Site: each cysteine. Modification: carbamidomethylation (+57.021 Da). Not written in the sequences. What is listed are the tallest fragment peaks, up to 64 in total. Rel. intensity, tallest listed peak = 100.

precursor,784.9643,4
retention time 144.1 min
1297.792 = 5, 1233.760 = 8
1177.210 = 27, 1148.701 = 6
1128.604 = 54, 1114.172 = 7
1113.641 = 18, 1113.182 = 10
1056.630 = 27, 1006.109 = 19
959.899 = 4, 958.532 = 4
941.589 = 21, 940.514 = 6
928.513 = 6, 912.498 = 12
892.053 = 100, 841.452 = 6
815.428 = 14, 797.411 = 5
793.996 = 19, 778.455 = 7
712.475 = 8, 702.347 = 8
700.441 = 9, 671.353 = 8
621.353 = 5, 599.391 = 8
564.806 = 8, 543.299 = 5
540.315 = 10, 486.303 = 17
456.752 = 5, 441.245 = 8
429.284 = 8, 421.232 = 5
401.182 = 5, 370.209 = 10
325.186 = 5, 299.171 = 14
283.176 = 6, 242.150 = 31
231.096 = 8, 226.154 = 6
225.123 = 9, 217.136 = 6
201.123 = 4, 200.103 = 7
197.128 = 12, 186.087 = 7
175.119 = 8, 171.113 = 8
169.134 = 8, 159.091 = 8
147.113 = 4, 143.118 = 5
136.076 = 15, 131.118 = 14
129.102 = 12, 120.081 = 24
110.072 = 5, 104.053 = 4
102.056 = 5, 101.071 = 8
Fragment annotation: 147.11 = y_1; 429.28 = y_4; 486.30 = y_5; 599.39 = y_6; 712.48 = y_7; 794.00 = y_14^2+; 892.05 = y_16^2+; 941.59 = y_17^2+; 1006.11 = y_18^2+; 1056.63 = y_19^2+; 1113.18 = y_20^2+; 1148.70 = y_21^2+; 1177.21 = y_22^2+; 1233.76 = y_23^2+; 242.15 = b_2; 370.21 = b_3; 441.25 = b_4; 540.32 = b_5; 671.35 = b_6; 841.45 = b_8; 912.50 = b_9; 129.10 = y_1-18; 225.12 = b_2-17; 143.12 = internal AV-28; 169.13 = internal VP-28; 171.11 = internal AV; 197.13 = internal VP; 200.10 = internal QA; 226.15 = internal PK; 231.10 = internal TE; 283.18 = internal GPK; 299.17 = internal QAV; 101.07 = immonium Q; 102.06 = immonium E; 104.05 = immonium M; 120.08 = immonium F
Proposed sequence: LQQAVMLGALTEVPVPTRFLFILLGPKGK, very high
Elemental formula: C148H246N36O36S | Share of listed intensity explained: 67% | Backbone bonds with an ion: 18 of 28 | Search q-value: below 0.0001 | Species: Mus musculus | Measured neutral mass: 3135.828 Da | Residues whose order the peaks leave open: L1-Q2, P14-V15, P16-I22, P26-G28

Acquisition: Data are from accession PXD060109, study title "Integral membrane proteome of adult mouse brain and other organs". organism=Mus musculus. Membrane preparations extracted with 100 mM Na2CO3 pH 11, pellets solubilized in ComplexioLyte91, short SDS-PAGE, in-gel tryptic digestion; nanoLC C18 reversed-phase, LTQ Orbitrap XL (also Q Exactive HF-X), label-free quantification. Sample details: genotype: wild type; material: kidney; extract: integral membrane fraction (carbonate-extracted); time: adult. Digestion: trypsin.